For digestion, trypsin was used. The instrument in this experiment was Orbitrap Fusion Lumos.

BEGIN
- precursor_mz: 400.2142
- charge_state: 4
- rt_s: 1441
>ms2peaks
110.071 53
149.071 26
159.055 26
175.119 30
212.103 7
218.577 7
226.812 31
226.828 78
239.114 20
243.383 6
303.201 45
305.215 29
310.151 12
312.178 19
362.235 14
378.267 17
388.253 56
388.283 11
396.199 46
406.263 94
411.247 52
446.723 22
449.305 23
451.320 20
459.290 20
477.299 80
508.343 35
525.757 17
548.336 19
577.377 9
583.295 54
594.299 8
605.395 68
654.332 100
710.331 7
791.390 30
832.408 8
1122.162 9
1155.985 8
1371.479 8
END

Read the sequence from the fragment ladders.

With a charge of 4+, the precursor at m/z 400.2142 amounts to 1596.828 Da as a neutral molecule.

y series, read from the C-terminus, beginning at water plus a proton (19.018):
y1 175.119: +156.101 = R
y2 312.178: +137.059 = H
y3 411.247: +99.069 = V
y5 583.295: +172.048 = possibly D + G
y6 654.332: +71.037 = A
y7 791.390: +137.058 = H
Taking the last y ion from MH+ leaves 806.44 = residues not identified by this step

b ladder, read from the N-terminal end, beginning with a proton (1.007):
b1 406.263: +405.256 = T with the terminal +304.21
b2 477.299: +71.036 = A
b3 548.336: +71.037 = A

Joining the ladders at b 548.336 and y 791.390: 259.12 = possibly C + R, or M + Q

Combined: [TMTpro]-TAA[gap 259.12]HA[gap 172.048]VHR. These steps give only the mass of each gap.

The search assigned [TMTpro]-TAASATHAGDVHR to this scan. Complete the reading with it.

The gap of 259.12 is SAT, calculated 259.117.
The gap of 172.048 is GD, calculated 172.048.
Calculated mass 1596.829 Da; observed 1596.828 Da.

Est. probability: 0.99
Assignments: 110.071: imm. H, 175.119: y1, 239.114: int. TH, 305.215: tag ion, 310.151: int. ATH, 312.178: y2, 378.267: a1, 396.199: y7++, 406.263: b1, 411.247: y3, 446.723: y8++, 449.305: a2, 459.290: b2-H2O, 477.299: b2, 525.757: y10++, 548.336: b3, 583.295: y5, 594.299: b10++, 654.332: y6, 791.390: y7